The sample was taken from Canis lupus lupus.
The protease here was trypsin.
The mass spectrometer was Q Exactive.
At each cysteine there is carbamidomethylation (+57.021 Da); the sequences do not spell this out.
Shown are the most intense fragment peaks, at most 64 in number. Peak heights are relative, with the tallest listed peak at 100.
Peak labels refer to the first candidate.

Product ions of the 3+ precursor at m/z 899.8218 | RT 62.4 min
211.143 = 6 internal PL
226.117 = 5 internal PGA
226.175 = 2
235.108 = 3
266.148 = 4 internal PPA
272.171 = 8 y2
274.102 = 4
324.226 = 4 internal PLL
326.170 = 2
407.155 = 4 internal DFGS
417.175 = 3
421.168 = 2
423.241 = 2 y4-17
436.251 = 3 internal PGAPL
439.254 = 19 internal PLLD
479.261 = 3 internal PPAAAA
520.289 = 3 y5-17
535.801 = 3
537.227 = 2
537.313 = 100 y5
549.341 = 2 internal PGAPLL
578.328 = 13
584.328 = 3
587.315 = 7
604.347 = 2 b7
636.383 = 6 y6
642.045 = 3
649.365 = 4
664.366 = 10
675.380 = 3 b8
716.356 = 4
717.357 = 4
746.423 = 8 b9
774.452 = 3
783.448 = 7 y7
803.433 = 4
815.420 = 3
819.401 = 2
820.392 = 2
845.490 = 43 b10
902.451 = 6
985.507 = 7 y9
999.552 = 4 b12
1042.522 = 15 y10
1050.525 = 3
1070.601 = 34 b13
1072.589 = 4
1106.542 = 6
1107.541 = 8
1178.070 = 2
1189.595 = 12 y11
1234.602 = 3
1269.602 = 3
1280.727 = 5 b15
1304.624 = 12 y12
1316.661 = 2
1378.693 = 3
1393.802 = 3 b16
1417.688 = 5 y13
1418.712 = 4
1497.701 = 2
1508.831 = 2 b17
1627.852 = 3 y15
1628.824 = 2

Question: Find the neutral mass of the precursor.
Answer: Mass (neutral) 2696.444 Da, computed as (m/z − 1.00728) × 3.

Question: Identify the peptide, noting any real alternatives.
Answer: APVPPAAAAVPGAPLLDFGSDFVPPAPR
Match confidence: almost certain, 98%

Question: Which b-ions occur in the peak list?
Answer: b7, b8, b9, b10, b12, b13, b15, b16 and b17.

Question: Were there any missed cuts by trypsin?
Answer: Count: 0.

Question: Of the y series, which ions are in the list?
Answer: y2, y5, y6, y7, y9, y10, y11, y12, y13 and y15.

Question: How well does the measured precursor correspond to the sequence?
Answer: With a calculated m/z of 899.8182, the error comes to +4.1 ppm.